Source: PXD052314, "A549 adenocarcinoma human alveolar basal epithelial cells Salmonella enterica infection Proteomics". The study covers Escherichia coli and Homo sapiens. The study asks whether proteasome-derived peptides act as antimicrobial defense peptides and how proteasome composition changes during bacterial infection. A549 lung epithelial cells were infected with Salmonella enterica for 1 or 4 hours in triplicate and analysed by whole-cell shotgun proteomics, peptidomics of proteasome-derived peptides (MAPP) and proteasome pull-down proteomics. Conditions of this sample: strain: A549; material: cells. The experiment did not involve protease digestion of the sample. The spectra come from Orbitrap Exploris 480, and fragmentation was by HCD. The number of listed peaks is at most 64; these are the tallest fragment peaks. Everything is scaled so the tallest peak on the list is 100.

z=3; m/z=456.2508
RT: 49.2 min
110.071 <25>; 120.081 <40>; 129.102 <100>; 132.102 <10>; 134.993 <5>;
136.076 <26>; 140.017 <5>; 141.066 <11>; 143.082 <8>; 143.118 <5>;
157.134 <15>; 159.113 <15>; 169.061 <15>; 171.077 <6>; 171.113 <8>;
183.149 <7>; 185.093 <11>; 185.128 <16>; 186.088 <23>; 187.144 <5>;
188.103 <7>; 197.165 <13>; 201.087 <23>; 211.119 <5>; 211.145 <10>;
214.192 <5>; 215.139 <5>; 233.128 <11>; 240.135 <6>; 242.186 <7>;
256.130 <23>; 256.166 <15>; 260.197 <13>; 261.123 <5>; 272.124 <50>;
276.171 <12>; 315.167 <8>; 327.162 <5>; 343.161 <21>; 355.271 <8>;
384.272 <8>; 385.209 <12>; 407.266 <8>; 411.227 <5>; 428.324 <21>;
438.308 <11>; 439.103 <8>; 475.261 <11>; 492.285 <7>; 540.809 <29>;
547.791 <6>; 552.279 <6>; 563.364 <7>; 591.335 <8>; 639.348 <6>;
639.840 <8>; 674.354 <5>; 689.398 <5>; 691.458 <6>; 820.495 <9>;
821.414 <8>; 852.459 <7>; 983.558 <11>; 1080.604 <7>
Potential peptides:
  ANTPYEKGVFKL	99%
Modified residues: none | Chemical formula: C64H99N15O18 | Calculated monoisotopic mass: 1365.7293 Da | Error: +1.0 ppm | Intensity explained: 30% | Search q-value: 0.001 | Organism: Homo sapiens | Neutral mass: 1365.731 Da | Order not shown by the fragments: A1-N2, K7-V9
Fragment assignments: y1 = 132.102, y2 = 260.197, y3 = 407.266, y6 = 691.458, y7 = 820.495, y8 = 983.558, y8^2 = 492.285, y9 = 1080.604, y9^2 = 540.809, y10^2 = 591.335, b2 = 186.088, y2-H2O = 242.186, y11-H2O^2 = 639.348, y11-NH3^2 = 639.840, b2-NH3 = 169.061, int(EKG) = 315.167, int(PYEKGV) = 674.354, imm(F) = 120.081, imm(Y) = 136.076